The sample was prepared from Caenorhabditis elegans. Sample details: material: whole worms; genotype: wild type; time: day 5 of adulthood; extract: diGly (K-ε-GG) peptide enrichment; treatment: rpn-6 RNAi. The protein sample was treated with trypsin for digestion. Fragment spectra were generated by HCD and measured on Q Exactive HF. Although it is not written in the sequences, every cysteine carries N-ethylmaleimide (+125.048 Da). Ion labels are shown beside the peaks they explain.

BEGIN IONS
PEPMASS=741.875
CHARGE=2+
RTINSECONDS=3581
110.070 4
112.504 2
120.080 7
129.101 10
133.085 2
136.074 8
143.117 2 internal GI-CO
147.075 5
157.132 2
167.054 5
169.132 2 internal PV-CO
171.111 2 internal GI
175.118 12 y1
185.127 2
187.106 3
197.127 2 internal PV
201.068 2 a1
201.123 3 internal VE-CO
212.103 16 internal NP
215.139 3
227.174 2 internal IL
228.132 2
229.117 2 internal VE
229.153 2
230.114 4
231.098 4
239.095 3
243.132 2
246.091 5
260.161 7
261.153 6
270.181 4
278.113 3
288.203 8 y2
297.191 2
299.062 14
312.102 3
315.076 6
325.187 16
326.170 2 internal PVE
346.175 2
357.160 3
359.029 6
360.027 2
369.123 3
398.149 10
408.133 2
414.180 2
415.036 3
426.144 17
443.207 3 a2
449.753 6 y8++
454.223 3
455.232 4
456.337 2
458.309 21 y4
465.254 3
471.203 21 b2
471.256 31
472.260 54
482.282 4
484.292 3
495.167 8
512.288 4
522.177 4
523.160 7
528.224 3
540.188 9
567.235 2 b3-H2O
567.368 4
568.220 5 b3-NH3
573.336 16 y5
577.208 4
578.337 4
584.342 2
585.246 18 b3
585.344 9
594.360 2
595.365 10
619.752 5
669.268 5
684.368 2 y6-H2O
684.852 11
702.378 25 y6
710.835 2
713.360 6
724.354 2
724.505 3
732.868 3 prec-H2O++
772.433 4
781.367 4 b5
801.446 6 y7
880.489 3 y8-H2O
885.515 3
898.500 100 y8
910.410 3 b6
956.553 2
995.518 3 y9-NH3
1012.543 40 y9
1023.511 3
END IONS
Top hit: CK(+114.04)NPVEDGILR (99%)
Bond coverage: 8 of 10 | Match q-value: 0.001 | From protein: Large ribosomal subunit protein eL22 (rpl-22, P52819) | Taxon: Caenorhabditis elegans | Measured neutral mass: 1481.735 Da | Peptide ends: one end was not made by the enzyme | Residues whose order the peaks leave open: C1-K2, G8-I9